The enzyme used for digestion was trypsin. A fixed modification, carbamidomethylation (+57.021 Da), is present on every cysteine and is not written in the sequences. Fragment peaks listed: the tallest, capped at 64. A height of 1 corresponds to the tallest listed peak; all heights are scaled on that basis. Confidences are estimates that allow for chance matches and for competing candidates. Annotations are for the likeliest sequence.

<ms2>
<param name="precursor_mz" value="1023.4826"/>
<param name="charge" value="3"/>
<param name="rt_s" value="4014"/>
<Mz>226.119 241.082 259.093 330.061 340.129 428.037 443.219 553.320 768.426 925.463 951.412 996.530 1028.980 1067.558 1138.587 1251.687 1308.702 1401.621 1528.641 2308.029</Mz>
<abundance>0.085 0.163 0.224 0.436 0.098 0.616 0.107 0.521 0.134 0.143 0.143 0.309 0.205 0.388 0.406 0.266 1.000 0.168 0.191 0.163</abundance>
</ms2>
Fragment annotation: 1308.702 y12, 553.320 y4, 1138.587 y10, 1067.558 y9, 996.530 y8, 1251.687 y11, 259.093 int EE, 241.082 int EE-H2O, 951.412 b8, 443.219 b4
Proposed peptides:
1) IVDDMFETM[Oxidation]YAEEGIGLAATQVDIHQR	moderate, 65%
2) IVDDM[Oxidation]FETMYAEEGIGLAATQVDIHQR	very low, 20%
Observed mass: 3067.426 Da